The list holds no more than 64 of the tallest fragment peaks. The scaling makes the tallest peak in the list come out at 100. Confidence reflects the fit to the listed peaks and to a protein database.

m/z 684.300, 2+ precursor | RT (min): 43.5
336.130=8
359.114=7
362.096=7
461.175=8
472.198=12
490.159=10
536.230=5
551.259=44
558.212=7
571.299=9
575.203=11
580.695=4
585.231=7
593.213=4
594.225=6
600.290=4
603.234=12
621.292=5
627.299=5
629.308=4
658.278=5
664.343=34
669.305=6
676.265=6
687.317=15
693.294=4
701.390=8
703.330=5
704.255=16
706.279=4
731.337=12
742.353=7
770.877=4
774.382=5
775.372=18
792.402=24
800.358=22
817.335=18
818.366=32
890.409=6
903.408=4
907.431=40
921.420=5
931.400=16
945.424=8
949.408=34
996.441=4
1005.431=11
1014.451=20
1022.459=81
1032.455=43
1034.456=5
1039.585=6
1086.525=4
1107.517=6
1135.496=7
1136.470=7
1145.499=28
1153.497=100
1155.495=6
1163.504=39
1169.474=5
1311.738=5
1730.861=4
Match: DVMDDQLKSMW - firm
Intensity explained: 66%
Backbone bonds with an ion: 9 of 10
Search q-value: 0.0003
From protein: Protein virilizer homolog (VIRMA, Q69YN4)
Location: 1522-1532
Species: Homo sapiens
Observed mass: 1366.585 Da
Residues the ladder does not order: D1-V2
Annotation:
336.130=8 <y2+>
359.114=7 <int. DDQ>
362.096=7 <int. MDD>
461.175=8 <b4+>
472.198=12 <int. DDQL>
490.159=10 <int. MDDQ>
536.230=5 <?>
551.259=44 <y4+>
558.212=7 <?>
571.299=9 <?>
575.203=11 <?>
580.695=4 <?>
585.231=7 <?>
593.213=4 <?>
594.225=6 <?>
600.290=4 <?>
603.234=12 <?>
621.292=5 <?>
627.299=5 <?>
629.308=4 <?>
658.278=5 <?>
664.343=34 <y5+>
669.305=6 <?>
676.265=6 <a6+>
687.317=15 <?>
693.294=4 <?>
701.390=8 <?>
703.330=5 <?>
704.255=16 <b6+>
706.279=4 <?>
731.337=12 <?>
742.353=7 <?>
770.877=4 <?>
774.382=5 <y6-H2O+>
775.372=18 <y6-NH3+>
792.402=24 <y6+>
800.358=22 <?>
817.335=18 <b7+>
818.366=32 <?>
890.409=6 <y7-NH3+>
903.408=4 <?>
907.431=40 <y7+>
921.420=5 <?>
931.400=16 <?>
945.424=8 <b8+>
949.408=34 <?>
996.441=4 <?>
1005.431=11 <y8-NH3+>
1014.451=20 <b9-H2O+>
1022.459=81 <y8+>
1032.455=43 <b9+>
1034.456=5 <?>
1039.585=6 <?>
1086.525=4 <?>
1107.517=6 <?>
1135.496=7 <y9-H2O+>
1136.470=7 <y9-NH3+>
1145.499=28 <b10-H2O+>
1153.497=100 <y9+>
1155.495=6 <?>
1163.504=39 <b10+>
1169.474=5 <?>
1311.738=5 <?>
1730.861=4 <?>

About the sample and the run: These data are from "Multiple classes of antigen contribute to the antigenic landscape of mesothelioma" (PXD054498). The sample material stems from Homo sapiens. Sample details: material: pleural effusion cells; clinical group: epithelioid malignant pleural mesothelioma; extract: HLA class I peptides (W6/32 immunoprecipitation). No digest: the peptides were measured without adding a protease. Measured on Bruker Daltonics timsTOF series.